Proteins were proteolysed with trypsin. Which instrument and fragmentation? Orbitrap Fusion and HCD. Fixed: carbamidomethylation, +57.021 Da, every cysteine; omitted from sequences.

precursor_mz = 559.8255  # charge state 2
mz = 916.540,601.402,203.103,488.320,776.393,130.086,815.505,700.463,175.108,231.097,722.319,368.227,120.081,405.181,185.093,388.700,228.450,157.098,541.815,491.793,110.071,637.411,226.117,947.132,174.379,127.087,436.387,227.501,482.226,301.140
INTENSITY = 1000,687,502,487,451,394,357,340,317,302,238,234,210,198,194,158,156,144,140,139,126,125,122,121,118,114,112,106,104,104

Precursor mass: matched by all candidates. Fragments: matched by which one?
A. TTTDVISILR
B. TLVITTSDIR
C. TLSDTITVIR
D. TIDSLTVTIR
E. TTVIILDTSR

A, sequence TTTDVISILR.

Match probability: 99%
Peak annotations:
916.540 y8
601.402 y5
203.103 b2
488.320 y4
815.505 y7
700.463 y6
175.108 a2
185.093 b2-H2O